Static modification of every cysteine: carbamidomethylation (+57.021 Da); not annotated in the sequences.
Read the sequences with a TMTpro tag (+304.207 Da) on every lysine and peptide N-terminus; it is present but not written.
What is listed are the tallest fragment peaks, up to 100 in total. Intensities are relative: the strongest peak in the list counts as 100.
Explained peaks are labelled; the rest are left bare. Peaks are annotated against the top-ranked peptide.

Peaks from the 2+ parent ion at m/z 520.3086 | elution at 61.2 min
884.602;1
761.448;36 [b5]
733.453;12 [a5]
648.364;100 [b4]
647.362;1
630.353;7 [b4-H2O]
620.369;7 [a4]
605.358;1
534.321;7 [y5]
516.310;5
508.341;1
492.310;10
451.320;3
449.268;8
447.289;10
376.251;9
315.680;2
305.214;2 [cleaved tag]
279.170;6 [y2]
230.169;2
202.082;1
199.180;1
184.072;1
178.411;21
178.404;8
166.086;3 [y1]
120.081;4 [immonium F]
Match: SNAALLF
Confidence in the match: moderate
Runners-up: NSAALLF (very low)
Measured neutral mass: 1038.603 Da

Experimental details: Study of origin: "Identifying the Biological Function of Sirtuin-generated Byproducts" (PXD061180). This sample is of Homo sapiens origin. Sample conditions: strain: HCT116; material: cell lysate; extract: soluble fraction after 48-58 °C heat gradient; multiplexed treatments: water control, O-acetyl-ADP-ribose, ADP-ribose, nicotinamide, NAD, AMP (1 mM each). The sample was digested using trypsin. Recorded with HCD fragmentation (instrument: Orbitrap Fusion Lumos).